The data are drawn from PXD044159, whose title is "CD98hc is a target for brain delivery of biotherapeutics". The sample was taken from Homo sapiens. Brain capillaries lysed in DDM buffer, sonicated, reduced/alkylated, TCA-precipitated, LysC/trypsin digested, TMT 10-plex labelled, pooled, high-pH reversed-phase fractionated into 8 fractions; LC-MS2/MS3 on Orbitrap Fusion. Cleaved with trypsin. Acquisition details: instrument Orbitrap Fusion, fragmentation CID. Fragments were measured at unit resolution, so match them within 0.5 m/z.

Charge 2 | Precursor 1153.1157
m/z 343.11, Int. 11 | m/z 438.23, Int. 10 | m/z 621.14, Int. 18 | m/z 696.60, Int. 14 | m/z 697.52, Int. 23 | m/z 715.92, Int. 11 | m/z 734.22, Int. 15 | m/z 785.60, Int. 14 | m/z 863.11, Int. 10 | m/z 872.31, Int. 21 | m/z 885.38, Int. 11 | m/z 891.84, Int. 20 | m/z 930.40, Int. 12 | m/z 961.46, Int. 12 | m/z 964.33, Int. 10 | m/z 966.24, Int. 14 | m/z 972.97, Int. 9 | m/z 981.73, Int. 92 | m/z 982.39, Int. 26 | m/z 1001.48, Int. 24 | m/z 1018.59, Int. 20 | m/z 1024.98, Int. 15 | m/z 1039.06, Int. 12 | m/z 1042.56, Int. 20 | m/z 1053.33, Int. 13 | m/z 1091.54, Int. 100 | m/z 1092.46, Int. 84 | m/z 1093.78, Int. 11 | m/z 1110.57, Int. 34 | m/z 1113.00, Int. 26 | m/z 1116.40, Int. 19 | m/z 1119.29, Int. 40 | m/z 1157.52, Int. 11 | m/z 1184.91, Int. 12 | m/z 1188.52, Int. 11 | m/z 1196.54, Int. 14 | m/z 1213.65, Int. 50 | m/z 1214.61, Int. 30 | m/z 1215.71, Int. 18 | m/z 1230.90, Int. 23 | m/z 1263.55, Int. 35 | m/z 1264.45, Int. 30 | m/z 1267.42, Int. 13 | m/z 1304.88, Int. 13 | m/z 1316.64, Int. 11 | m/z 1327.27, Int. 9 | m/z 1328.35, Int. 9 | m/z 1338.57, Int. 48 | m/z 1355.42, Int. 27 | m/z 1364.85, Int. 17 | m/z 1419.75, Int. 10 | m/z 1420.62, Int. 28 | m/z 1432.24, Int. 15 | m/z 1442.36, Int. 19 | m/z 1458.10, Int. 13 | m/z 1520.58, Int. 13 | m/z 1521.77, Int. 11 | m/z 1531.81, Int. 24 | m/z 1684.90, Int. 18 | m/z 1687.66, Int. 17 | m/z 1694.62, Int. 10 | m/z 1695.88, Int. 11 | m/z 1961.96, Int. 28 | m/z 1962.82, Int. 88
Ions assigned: 1091.54 (y9) | 1263.55 (y11) | 1419.75 (y13) | 1961.96 (y19) | 981.73 (y19++) | 343.11 (b1) | 697.52 (b5) | 885.38 (b7) | 1213.65 (b11) | 1188.52 (y10-H2O) | 1092.46 (y9 M+1) | 1214.61 (b11 M+1) | 1264.45 (y11 M+1)
Best candidate: (tmt)-IPGISSTGVGDGGNELGMGK(tmt) isolated at M+1 (0.25) / (tmt)-IPGISSTGVGDGGN(deam)ELGMGK(tmt) (0.15)
Precursor neutral mass: 2304.217 Da (M+1 peak)